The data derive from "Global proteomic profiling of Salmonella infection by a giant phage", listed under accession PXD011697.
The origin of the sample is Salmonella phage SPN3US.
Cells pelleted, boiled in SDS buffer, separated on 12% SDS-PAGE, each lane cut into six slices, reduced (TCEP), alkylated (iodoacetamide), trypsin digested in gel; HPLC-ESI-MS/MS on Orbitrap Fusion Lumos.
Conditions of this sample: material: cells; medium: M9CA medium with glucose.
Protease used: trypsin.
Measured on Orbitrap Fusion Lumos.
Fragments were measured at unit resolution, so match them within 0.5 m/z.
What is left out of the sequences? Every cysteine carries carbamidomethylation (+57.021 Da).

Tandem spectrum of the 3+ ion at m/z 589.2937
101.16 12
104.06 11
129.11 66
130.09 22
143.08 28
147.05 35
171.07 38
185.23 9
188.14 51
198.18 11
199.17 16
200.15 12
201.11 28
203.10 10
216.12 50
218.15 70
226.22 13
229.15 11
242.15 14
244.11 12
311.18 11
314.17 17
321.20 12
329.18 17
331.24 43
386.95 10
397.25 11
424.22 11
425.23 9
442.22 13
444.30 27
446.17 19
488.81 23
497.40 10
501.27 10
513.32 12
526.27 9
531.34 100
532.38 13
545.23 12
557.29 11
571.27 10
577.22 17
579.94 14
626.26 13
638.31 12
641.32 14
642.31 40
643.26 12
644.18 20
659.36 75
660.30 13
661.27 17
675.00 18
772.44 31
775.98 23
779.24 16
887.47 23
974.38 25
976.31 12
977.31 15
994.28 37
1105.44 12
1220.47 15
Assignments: y5 (531.34) | y6 (659.36) | y2 (218.15) | y1-H2O (129.11) | a2 (188.14) | b2 (216.12) | y3 (331.24) | y6-NH3 (642.31) | b9 (994.28) | y1 (147.05) | y7 (772.44) | y2-NH3 (201.11) | y4 (444.30) | y9 (974.38) | b9-H2O(2+) or y13(3+) (488.81) | y14(2+) (775.98) | y8 (887.47) | b6-NH3 (644.18) | y12(2+) (675.00) | y3-NH3 (314.17) | b6 (661.27) | y11 (1220.47) | y6-H2O (641.32) | y5 M+1 (532.38) | y6 M+1 (660.30) | b9-H2O (976.31) | y5-H2O (513.32) | y10 (1105.44) | imm(M) (104.06) | y7(2+) (386.95)
Peptide call: NTSDKDMSDLQSLIAK
Est. probability: 0.99
PTMs: none
Elemental formula: C72H124N20O29S
Monoisotopic mass: 1764.8564 Da
Explained intensity: 66%
Backbone bonds with an ion: 13 of 15
Residues the ladder does not order: N1-T2, S3-D4